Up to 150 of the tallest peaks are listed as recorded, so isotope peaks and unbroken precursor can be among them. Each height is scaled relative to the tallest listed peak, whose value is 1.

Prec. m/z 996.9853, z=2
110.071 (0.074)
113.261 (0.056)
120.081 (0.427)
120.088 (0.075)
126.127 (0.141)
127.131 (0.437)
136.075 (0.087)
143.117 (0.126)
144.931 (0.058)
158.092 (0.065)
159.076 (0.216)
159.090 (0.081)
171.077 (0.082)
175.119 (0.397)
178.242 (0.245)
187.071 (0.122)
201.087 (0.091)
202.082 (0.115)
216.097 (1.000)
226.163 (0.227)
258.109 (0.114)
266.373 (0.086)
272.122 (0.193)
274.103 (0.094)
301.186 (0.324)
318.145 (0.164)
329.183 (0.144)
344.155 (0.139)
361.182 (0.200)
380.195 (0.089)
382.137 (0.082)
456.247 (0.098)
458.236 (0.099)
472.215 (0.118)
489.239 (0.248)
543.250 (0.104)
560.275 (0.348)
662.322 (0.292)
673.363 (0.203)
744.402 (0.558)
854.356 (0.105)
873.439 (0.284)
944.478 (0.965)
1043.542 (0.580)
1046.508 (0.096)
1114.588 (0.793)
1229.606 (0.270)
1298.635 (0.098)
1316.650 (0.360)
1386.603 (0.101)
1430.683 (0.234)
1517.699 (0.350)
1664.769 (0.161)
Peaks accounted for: 175.119 is y1 +R | 361.182 is y3 +GE | 489.239 is y5 +GA | 560.275 is y6 +A | 673.363 is y7 +L | 744.402 is y8 +A | 873.439 is y9 +E | 944.478 is y10 +A | 1043.542 is y11 +V | 1114.588 is y12 +A | 1229.606 is y13 +D | 1316.650 is y14 +S | 1430.683 is y15 +N | 1517.699 is y16 +S | 1664.769 is y17 +F | 159.076 is b2 +TG | 216.097 is b3 +G | 329.183 is b4 +L | 158.092 is y1-NH3 | 344.155 is y3-NH3 | 472.215 is y5-NH3 | 543.250 is y6-NH3 | 1298.635 is y14-H2O | 458.236 is b5-H2O | 301.186 is a4 | 187.071 is int DA | 201.087 is int AE | 202.082 is int SN | 258.109 is int AGE | 272.122 is int AEA | 274.103 is int SDA | 120.081 is immonium F
Assignment: TGGLFSNSDAVAEALAGAGER
ID confidence: 99%
Molecular formula: C83H133N25O32
Matched intensity: 77%
Cleavages seen: 17 of 20
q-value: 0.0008
Protein: Probable cytosol aminopeptidase (pepA, A0AA45LBZ0)
Protein's organism: Actinosynnema pretiosum
Observed mass: 1991.956 Da
Residues whose order the peaks leave open: T1-G2, G17-A18, G19-E20

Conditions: The sample derives from Actinosynnema pretiosum. The sample: strain: ATCC 31280; material: mycelium cell lysate; genotype: wild type; extract: photoaffinity probe pull-down, streptavidin enrichment; tmt mix: dead-YNE control probe (126) and QG-YNE AP-3 probe (127). The enzyme used for digestion was trypsin. Instrument: Orbitrap Fusion Lumos (fragmentation by HCD).